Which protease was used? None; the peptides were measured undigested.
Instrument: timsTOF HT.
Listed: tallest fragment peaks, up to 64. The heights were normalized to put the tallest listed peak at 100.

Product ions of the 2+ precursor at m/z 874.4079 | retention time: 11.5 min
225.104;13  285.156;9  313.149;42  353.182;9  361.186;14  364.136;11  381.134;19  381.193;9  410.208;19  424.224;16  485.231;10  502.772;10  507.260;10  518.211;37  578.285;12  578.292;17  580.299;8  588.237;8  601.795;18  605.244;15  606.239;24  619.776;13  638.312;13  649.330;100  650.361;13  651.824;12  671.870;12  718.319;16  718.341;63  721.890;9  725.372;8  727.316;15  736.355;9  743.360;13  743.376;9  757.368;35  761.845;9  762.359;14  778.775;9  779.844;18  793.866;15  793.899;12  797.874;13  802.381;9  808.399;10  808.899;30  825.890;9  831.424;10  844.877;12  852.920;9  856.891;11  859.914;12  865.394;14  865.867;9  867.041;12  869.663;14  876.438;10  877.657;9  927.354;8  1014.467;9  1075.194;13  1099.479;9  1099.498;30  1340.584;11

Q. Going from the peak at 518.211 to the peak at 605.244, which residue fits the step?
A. The gap amounts to 87.033; the matching residue is serine (S) at residue mass 87.032.

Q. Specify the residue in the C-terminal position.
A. D, aspartate.

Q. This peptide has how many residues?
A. Residues: 19.

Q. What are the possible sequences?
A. PGASPPAAPGPKDSPGETD
Probability correct: 99%
Not ruled out: -

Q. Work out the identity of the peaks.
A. 285.156 a(4), 313.149 b(4), 353.182 int ASPP, 364.136 y(3), 410.208 b(5), 507.260 b(6), 518.211 y(5), 578.292 b(7), 605.244 y(6), 649.330 b(8), 718.341 y(15)++, 757.368 b(17)++, 761.845 y(16)++, 825.890 y(18)++, 865.394 p-H2O++, 1099.498 y(11)

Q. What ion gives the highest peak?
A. That's b(8) at m/z 649.330, in other words the first 8 residues (PGASPPAA), charge 1+.

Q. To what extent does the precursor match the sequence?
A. Against the calculated m/z of 874.4103, the error is -2.8 ppm.